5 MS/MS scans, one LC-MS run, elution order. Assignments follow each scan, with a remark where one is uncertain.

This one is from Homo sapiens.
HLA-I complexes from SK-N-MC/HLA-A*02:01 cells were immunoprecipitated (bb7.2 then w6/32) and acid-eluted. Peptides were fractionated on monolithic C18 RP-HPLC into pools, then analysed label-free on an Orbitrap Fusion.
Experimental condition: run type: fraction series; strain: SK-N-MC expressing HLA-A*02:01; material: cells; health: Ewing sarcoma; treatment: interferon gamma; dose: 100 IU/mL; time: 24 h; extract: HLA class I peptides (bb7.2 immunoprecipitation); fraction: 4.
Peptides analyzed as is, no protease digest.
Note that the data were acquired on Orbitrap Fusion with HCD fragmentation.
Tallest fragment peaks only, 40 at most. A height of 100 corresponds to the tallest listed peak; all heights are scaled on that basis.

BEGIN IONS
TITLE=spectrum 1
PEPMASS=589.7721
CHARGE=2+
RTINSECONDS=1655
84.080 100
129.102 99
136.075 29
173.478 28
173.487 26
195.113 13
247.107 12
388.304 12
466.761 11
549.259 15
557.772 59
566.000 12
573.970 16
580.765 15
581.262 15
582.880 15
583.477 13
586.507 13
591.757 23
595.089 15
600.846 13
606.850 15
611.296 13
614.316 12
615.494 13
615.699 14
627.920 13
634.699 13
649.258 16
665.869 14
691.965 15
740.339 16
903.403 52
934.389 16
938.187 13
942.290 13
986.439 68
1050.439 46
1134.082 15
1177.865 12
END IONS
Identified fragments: y(5) = 611.296, y(6) +E = 740.339, y(7) +Y = 903.403, y(8) +M[Oxidation] = 1050.439, y(8)-CH4SO = 986.439, prec-CH4SO²⁺ = 557.772, prec-H2O²⁺ = 580.765, prec-NH3²⁺ = 581.262, immonium K-NH3 = 84.080, immonium Y = 136.075
Ranking: {"KM[Oxidation]YERMYAA": "95%"}
Intensity explained: 44% | Bonds covered: 4 of 8 | Taxon: Homo sapiens | Measured neutral mass: 1177.530 Da | Residues whose order the peaks leave open: R5-A9

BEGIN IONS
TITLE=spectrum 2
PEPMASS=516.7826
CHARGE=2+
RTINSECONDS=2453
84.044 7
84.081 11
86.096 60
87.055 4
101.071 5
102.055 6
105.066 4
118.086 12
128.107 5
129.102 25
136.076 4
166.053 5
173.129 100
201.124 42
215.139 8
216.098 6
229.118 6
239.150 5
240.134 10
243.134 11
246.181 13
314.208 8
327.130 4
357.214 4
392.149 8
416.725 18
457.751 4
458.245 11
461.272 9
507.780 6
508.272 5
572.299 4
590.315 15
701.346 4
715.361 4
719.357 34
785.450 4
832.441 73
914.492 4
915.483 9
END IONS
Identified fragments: y(1) +V = 118.086, y(2) +K = 246.181, y(4) +SQ = 461.272, y(5) +E = 590.315, y(6) +E = 719.357, y(7) +I = 832.441, y(7)²⁺ = 416.725, b(2) +SI = 201.124, b(3) +I = 314.208, b(8) = 915.483, b(8)²⁺ = 458.245, y(3)-NH3 = 357.214, y(6)-H2O = 701.346, a(2) = 173.129, prec-H2O²⁺ = 507.780, prec-NH3²⁺ = 508.272, internal-IE-CO = 215.139, internal-SQ = 216.098, internal-IE = 243.134, immonium E-H2O = 84.044, immonium K-NH3 = 84.081, immonium L/I = 86.096, immonium Q = 101.071, immonium E = 102.055
Ranking: {"SIIEESQKV": "99%"}
Intensity explained: 83% | Bonds covered: 6 of 8 | Taxon: Homo sapiens | Measured neutral mass: 1031.551 Da | Residues whose order the peaks leave open: S1-I2, S6-Q7

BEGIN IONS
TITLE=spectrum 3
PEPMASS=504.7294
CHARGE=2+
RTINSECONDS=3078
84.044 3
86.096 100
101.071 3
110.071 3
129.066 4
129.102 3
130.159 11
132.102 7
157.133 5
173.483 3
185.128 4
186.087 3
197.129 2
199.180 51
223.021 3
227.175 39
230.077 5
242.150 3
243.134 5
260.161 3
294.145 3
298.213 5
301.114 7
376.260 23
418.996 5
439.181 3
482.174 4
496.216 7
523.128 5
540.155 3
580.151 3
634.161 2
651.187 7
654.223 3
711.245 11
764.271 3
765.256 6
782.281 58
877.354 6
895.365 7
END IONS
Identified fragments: y(1) +L = 132.102, y(6) = 654.223, y(7) +Q = 782.281, y(8) +L = 895.365, b(2) +LL = 227.175, b(8) = 877.354, y(7)-H2O = 764.271, y(7)-NH3 = 765.256, a(2) = 199.180, prec-NH3²⁺ = 496.216, internal-LQ = 242.150, immonium Q-NH3 = 84.044, immonium L/I = 86.096, immonium Q = 101.071
Ranking: {"LLQNCSDCL": "80%", "something unlisted": "20%"}
Measured neutral mass: 1007.444 Da

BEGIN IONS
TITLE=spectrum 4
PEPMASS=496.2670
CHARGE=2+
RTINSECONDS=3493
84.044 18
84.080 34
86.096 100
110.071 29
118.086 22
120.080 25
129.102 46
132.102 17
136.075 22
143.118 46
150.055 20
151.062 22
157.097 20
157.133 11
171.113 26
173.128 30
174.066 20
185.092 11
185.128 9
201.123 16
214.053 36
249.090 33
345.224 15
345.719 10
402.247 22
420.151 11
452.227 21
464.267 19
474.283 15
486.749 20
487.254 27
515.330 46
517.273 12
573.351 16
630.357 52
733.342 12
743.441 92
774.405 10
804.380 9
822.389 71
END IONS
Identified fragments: y(1) +I = 132.102, y(3) +GR = 345.224, y(5) +GL = 515.330, y(6) +D = 630.357, y(7) +L = 743.441, b(2) +TM[Oxidation] = 249.090, b(2)-CH4SO = 185.092, prec-CH4SO²⁺ = 464.267, immonium L/I = 86.096
Ranking: {"TM[Oxidation]LDGLGRI": "99%"}
Intensity explained: 35% | Bonds covered: 5 of 8 | Taxon: Homo sapiens | Measured neutral mass: 990.519 Da | Residues whose order the peaks leave open: T1-M2, G5-L6, G7-R8

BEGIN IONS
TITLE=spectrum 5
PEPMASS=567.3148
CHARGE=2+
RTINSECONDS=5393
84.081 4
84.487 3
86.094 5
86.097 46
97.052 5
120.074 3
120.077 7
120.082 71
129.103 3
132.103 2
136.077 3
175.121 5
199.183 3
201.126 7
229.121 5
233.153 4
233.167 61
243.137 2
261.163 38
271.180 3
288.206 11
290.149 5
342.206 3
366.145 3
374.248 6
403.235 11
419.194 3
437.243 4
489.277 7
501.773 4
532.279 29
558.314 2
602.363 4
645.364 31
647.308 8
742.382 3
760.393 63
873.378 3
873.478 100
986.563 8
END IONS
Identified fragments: y(1) +I = 132.103, y(2) +R = 288.206, y(3) +D = 403.235, y(4) +E = 532.279, y(5) +I = 645.364, y(6) +D = 760.393, y(7) +L = 873.478, y(7)²⁺ = 437.243, y(8) +L = 986.563, b(2) +FL = 261.163, b(3) +L = 374.248, b(4) +D = 489.277, b(5) +I = 602.363, b(8)²⁺ +EDR = 501.773, y(2)-NH3 = 271.180, y(6)-H2O = 742.382, a(2) = 233.167, prec-H2O²⁺ = 558.314, internal-LD-CO = 201.126, internal-LD = 229.121, internal-IE = 243.137, internal-LLD = 342.206, immonium L/I = 86.097, immonium F = 120.082
Ranking: {"FLLDIEDRI": "99%"}
Intensity explained: 89% | Bonds covered: 8 of 8 | Taxon: Homo sapiens | Measured neutral mass: 1132.615 Da | Residues whose order the peaks leave open: none